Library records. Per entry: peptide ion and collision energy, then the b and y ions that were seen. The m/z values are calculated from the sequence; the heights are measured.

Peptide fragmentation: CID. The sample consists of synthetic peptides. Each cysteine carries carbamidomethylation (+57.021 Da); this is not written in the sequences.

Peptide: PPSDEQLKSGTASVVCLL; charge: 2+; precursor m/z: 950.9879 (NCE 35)
282.14; 3 = b(3)
397.17; 33 = b(4)
405.22; 13 = y(3)
504.29; 10 = y(4)
520.26; 1 = b(10)++
526.21; 20 = b(5)
603.35; 11 = y(5)
606.30; 4 = b(12)++
624.36; 2 = y(12)++
649.81; 5 = b(13)++
654.27; 31 = b(6)
688.38; 8 = y(13)++
690.39; 29 = y(6)
699.35; 11 = b(14)++
748.88; 18 = b(15)++
752.91; 7 = y(14)++
761.42; 12 = y(7)
767.36; 100 = b(7)
828.90; 25 = b(16)++
853.94; 6 = y(16)++
862.47; 15 = y(8)
885.44; 64 = b(17)++
895.45; 85 = b(8)
902.46; 13 = y(17)++
919.49; 20 = y(9)
982.48; 10 = b(9)
1006.52; 15 = y(10)
1039.51; 10 = b(10)
1134.62; 23 = y(11)
1140.55; 20 = b(11)
1211.59; 46 = b(12)
1247.70; 11 = y(12)
1298.62; 18 = b(13)
1375.76; 6 = y(13)
1397.69; 54 = b(14)
1496.76; 56 = b(15)
1504.80; 21 = y(14)
1619.83; 2 = y(15)
1656.79; 1 = b(16)
1706.86; 2 = y(16)
1769.87; 1 = b(17)
1803.92; 1 = y(17)

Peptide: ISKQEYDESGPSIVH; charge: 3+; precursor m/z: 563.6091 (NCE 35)
156.08; 1 = y(1)
165.11; 1 = b(3)++
201.12; 3 = b(2)
228.13; 1 = y(4)++
229.14; 1 = b(4)++
255.15; 7 = y(2)
276.66; 27 = y(5)++
293.66; 1 = b(5)++
305.17; 9 = y(6)++
329.22; 1 = b(3)
348.69; 11 = y(7)++
368.23; 3 = y(3)
375.20; 3 = b(6)++
413.21; 2 = y(8)++
432.71; 15 = b(7)++
455.26; 8 = y(4)
457.28; 3 = b(4)
470.72; 4 = y(9)++
497.23; 20 = b(8)++
540.75; 21 = b(9)++
552.25; 100 = y(10)++
552.31; 100 = y(5)
569.26; 2 = b(10)++
586.32; 6 = b(5)
609.34; 58 = y(6)
616.78; 1 = y(11)++
617.78; 1 = b(11)++
661.30; 2 = b(12)++
680.80; 2 = y(12)++
696.37; 54 = y(7)
717.84; 3 = b(13)++
744.85; 32 = y(13)++
749.38; 10 = b(6)
767.38; 5 = b(14)++
788.37; 47 = y(14)++
825.41; 9 = y(8)
864.41; 10 = b(7)
940.44; 5 = y(9)
993.45; 8 = b(8)
1080.48; 4 = b(9)
1103.50; 1 = y(10)
1137.51; 5 = b(10)
1232.54; 1 = y(11)
1234.56; 1 = b(11)
1321.59; 1 = b(12)
1360.60; 1 = y(12)
1434.67; 1 = b(13)

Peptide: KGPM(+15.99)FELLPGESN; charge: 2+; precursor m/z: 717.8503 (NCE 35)
220.09; 1 = y(2)
283.18; 1 = b(3)
349.14; 1 = y(3)
406.16; 1 = y(4)
410.21; 1 = b(7)++
430.21; 1 = b(4)
503.21; 80 = y(5)
515.28; 1 = b(9)++
543.79; 1 = b(10)++
577.28; 1 = b(5)
608.31; 3 = b(11)++
616.29; 7 = y(6)
651.82; 11 = b(12)++
706.32; 1 = b(6)
729.38; 1 = y(7)
819.41; 8 = b(7)
858.42; 1 = y(8)
932.49; 100 = b(8)
1005.49; 1 = y(9)
1029.54; 1 = b(9)
1086.57; 1 = b(10)
1152.52; 1 = y(10)
1215.61; 9 = b(11)
1249.58; 1 = y(11)
1302.64; 1 = b(12)
1306.60; 1 = y(12)

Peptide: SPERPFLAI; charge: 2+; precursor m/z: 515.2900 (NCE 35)
185.09; 2 = b(2)
203.14; 8 = y(2)
284.15; 1 = b(5)++
314.13; 1 = b(3)
316.22; 1 = y(3)
414.22; 7 = b(7)++
423.25; 1 = y(7)++
449.74; 100 = b(8)++
470.24; 9 = b(4)
471.77; 4 = y(8)++
560.34; 5 = y(5)
567.29; 1 = b(5)
714.36; 4 = b(6)
716.45; 2 = y(6)
827.44; 21 = b(7)
845.49; 2 = y(7)
898.48; 18 = b(8)
942.54; 1 = y(8)

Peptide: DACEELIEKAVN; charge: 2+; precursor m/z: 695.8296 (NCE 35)
232.13; 4 = y(2)
303.17; 2 = y(3)
337.20; 1 = y(6)++
347.10; 1 = b(3)
431.26; 7 = y(4)
458.26; 1 = y(8)++
476.14; 1 = b(4)
522.78; 1 = y(9)++
544.75; 32 = b(9)++
560.30; 12 = y(5)
580.27; 90 = b(10)++
602.80; 4 = y(10)++
605.19; 3 = b(5)
629.80; 100 = b(11)++
638.32; 1 = y(11)++
673.39; 9 = y(6)
718.27; 8 = b(6)
786.47; 4 = y(7)
831.36; 12 = b(7)
915.51; 2 = y(8)
960.40; 11 = b(8)
1044.56; 1 = y(9)
1088.49; 7 = b(9)
1159.53; 50 = b(10)
1204.59; 1 = y(10)
1258.60; 38 = b(11)